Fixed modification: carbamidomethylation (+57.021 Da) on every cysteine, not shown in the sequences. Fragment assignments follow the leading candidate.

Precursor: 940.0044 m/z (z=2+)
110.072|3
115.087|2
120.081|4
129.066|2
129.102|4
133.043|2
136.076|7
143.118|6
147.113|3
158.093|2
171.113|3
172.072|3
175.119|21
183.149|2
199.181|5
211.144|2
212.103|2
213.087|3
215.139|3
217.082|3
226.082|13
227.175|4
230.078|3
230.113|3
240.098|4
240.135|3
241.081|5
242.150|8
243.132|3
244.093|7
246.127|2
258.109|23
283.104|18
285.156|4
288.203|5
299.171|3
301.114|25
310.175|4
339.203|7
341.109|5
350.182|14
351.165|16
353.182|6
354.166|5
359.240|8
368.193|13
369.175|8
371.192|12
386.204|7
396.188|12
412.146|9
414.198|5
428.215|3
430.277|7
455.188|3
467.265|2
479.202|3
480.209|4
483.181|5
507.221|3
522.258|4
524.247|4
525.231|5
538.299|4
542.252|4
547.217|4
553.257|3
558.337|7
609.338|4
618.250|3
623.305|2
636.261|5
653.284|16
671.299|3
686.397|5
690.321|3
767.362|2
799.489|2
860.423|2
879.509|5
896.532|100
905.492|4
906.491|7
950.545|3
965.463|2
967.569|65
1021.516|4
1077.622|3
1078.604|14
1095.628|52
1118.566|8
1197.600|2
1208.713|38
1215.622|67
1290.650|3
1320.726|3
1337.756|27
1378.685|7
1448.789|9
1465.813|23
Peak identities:
| m/z | ion |
|---|---|
| 175.119 | y(1) +R |
| 288.203 | y(2) +L |
| 359.240 | y(3) +A |
| 430.277 | y(4) +A |
| 558.337 | y(5) +Q |
| 686.397 | y(6) +Q |
| 896.532 | y(8) +PL |
| 967.569 | y(9) +A |
| 1095.628 | y(10) +Q |
| 1208.713 | y(11) +L |
| 1337.756 | y(12) +E |
| 1465.813 | y(13) +Q |
| 244.093 | b(2) +EN |
| 301.114 | b(3) +G |
| 414.198 | b(4) +I |
| 542.252 | b(5) +Q |
| 671.299 | b(6) +E |
| 158.093 | y(1)-NH3 |
| 879.509 | y(8)-NH3 |
| 950.545 | y(9)-NH3 |
| 1078.604 | y(10)-NH3 |
| 1320.726 | y(12)-NH3 |
| 1448.789 | y(13)-NH3 |
| 226.082 | b(2)-H2O |
| 283.104 | b(3)-H2O |
| 396.188 | b(4)-H2O |
| 524.247 | b(5)-H2O |
| 525.231 | b(5)-NH3 |
| 653.284 | b(6)-H2O |
| 767.362 | b(7)-NH3 |
| 965.463 | b(9)-H2O |
| 386.204 | a(4) |
| 143.118 | int(GI-CO) |
| 171.113 | int(GI) |
| 172.072 | int(NG) |
| 183.149 | int(PL-CO) |
| 211.144 | int(PL) |
| 215.139 | int(EL-CO) |
| 230.113 | int(QE-CO) |
| 240.098 | int(QE-H2O) |
| 242.150 | int(IQ) |
| 243.132 | int(EL) |
| 258.109 | int(QE) |
| 285.156 | int(NGI) |
| 299.171 | int(GIQ) |
| 339.203 | int(PLQ) |
| 353.182 | int(IQE-H2O) |
| 371.192 | int(IQE) |
| 428.215 | int(GIQE) |
| 467.265 | int(PLQQ) |
| 538.299 | int(PLQQA) |
| 609.338 | int(PLQQAA) |
Peptide candidates:
- ENGIQELQAPLQQAALR | 99%
Precursor error: -0.9 ppm | Backbone bonds with an ion: 14 of 16 | Neutral mass: 1877.994 Da

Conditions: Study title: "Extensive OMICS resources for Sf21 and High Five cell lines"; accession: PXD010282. The study covers Spodoptera frugiperda and Trichoplusia ni. Experimental condition: strain: Sf21; material: cells; extract: tryptic peptides, high pH reversed-phase prefractionated; method: MaxQuant Andromeda peak list, HCD FTMS. Protease: trypsin. Charge deconvolution was applied to those fragments whose charge was readable.